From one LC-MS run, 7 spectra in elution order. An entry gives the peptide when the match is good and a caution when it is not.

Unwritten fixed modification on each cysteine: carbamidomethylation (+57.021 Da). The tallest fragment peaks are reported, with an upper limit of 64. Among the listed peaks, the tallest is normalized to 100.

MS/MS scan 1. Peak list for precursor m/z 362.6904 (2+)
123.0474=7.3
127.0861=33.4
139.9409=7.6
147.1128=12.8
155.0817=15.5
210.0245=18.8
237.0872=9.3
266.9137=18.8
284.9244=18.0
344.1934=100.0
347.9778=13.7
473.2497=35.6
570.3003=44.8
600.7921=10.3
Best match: GPPPGSGR (0.90)
Explained peaks: 127.0861 -> a2, 155.0817 -> b2, 473.2497 -> y5, 570.3003 -> y6

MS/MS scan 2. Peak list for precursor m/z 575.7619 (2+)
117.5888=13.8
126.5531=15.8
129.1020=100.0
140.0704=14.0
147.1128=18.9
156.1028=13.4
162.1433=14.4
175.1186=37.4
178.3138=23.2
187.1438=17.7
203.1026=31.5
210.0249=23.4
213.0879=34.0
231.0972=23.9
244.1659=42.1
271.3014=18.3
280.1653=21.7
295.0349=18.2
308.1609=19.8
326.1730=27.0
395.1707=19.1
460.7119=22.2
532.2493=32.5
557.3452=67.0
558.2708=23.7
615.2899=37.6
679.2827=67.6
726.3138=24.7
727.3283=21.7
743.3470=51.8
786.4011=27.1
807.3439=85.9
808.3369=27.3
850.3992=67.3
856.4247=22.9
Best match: ETIQM(ox)DQNR (0.99)
Explained peaks: 175.1186 -> y1, 203.1026 -> a2, 213.0879 -> b2-H2O, 231.0972 -> b2, 326.1730 -> b3-H2O, 395.1707 -> y6-H2O²⁺, 460.7119 -> y7²⁺, 532.2493 -> y4, 679.2827 -> y5, 743.3470 -> y6-CH4SO, 807.3439 -> y6, 856.4247 -> y7-CH4SO

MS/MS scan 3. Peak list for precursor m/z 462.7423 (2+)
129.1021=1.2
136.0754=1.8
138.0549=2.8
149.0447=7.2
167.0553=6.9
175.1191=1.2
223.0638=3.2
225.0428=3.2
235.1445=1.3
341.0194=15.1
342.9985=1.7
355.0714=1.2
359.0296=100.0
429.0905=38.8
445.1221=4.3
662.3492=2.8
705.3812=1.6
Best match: VYTVTGER (0.90)
Explained peaks: 136.0754 -> imm Y, 175.1191 -> y1, 235.1445 -> a2, 662.3492 -> y6

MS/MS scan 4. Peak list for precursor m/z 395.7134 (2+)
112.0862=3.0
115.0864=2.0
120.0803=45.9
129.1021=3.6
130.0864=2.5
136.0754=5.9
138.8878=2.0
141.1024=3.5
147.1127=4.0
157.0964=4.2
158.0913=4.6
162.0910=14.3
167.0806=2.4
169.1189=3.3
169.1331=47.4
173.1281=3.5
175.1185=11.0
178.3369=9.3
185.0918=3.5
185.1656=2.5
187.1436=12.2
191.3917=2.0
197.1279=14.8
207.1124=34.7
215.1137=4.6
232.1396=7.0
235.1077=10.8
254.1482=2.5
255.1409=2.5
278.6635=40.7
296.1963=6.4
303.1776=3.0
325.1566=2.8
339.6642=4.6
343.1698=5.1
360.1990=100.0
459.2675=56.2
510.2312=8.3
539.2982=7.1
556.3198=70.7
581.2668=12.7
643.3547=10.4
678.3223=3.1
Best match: FSPVGAGR (0.99)
Explained peaks: 112.0862 -> imm R-NH3, 120.0803 -> imm F, 129.1021 -> int VG-CO, 157.0964 -> int VG, 158.0913 -> y1-NH3, 167.0806 -> int SP-H2O, 169.1331 -> int PV-CO, 175.1185 -> y1, 185.0918 -> int SP, 197.1279 -> int PV, 207.1124 -> a2, 215.1137 -> y2-NH3, 232.1396 -> y2, 235.1077 -> b2, 254.1482 -> int PVG, 278.6635 -> y6²⁺, 303.1776 -> y3, 343.1698 -> y4-NH3, 360.1990 -> y4, 459.2675 -> y5, 539.2982 -> y6-NH3, 556.3198 -> y6, 643.3547 -> y7

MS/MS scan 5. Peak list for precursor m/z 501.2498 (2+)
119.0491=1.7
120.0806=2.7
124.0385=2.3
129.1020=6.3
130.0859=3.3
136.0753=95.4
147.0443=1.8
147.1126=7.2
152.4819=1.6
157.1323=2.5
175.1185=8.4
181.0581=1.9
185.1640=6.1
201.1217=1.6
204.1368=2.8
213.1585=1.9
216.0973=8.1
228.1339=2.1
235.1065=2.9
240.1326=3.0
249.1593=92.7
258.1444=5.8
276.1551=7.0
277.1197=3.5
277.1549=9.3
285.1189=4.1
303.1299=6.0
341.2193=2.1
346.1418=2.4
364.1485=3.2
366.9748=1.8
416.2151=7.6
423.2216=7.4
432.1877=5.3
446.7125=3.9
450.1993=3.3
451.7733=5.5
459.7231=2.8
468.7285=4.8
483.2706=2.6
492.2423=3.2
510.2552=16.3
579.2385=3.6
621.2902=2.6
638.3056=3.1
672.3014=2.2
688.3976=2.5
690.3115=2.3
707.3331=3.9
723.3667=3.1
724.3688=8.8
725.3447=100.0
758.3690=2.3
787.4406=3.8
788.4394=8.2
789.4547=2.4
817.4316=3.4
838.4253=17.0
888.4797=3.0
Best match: YISQSFEK (0.99)
Explained peaks: 120.0806 -> imm F, 129.1020 -> y1-H2O, 130.0859 -> y1-NH3, 136.0753 -> imm Y, 147.1126 -> y1, 201.1217 -> int IS, 216.0973 -> int SQ, 235.1065 -> int SF, 249.1593 -> a2, 258.1444 -> y2-H2O, 276.1551 -> y2, 277.1197 -> int FE, 277.1549 -> b2, 285.1189 -> int SQS-H2O, 303.1299 -> int SQS, 346.1418 -> int SFE-H2O, 364.1485 -> int SFE, 416.2151 -> int ISQS, 423.2216 -> y3, 450.1993 -> int SQSF, 492.2423 -> b4, 510.2552 -> y4, 621.2902 -> y5-NH3, 638.3056 -> y5, 707.3331 -> y6-H2O, 725.3447 -> y6, 838.4253 -> y7

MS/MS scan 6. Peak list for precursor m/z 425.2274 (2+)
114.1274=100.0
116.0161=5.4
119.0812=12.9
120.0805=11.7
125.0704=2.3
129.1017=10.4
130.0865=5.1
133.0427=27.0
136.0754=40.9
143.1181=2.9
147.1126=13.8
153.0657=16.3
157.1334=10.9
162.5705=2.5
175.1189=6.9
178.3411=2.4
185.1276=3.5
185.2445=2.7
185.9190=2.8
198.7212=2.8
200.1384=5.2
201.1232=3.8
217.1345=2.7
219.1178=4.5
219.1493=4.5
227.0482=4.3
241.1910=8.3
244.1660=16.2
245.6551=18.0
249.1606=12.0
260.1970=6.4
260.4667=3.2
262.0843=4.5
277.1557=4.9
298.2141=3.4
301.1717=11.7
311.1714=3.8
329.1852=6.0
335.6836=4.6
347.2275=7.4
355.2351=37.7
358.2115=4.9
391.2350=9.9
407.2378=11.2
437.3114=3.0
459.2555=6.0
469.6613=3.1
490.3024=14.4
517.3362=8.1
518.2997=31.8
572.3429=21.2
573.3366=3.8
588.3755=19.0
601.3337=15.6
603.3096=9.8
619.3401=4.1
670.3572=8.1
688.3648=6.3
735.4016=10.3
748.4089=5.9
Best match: TCAGISLK (0.45) / TCAGLSLK (0.45)
I/L variants: identical fragment masses.
Explained peaks (top candidate): 129.1017 -> y1-H2O, 130.0865 -> y1-NH3, 133.0427 -> imm C(cam), 147.1126 -> y1, 260.1970 -> y2, 262.0843 -> b2, 347.2275 -> y3, 517.3362 -> y5, 588.3755 -> y6, 748.4089 -> y7

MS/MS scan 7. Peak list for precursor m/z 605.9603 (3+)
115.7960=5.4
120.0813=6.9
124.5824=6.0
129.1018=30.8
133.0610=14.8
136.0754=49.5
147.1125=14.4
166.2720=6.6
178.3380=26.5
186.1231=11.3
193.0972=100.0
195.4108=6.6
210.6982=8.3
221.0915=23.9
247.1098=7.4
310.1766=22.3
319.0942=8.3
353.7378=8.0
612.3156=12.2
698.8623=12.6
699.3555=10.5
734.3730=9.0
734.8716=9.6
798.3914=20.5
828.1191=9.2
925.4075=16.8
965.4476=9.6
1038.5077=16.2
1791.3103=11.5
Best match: GYEAATGKIDEELEYK (0.90)
Explained peaks: 129.1018 -> y1-H2O, 136.0754 -> imm Y, 147.1125 -> y1, 186.1231 -> int GK, 193.0972 -> a2, 221.0915 -> b2, 310.1766 -> y2, 612.3156 -> y10²⁺, 798.3914 -> y14²⁺, 925.4075 -> y7, 1038.5077 -> y8

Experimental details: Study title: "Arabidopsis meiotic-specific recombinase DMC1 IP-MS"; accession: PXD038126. Organism(s): Arabidopsis thaliana. The sample: treatment: anti-FLAG immunoprecipitation. Digestion enzyme: trypsin. Setup: Orbitrap Fusion Lumos, HCD.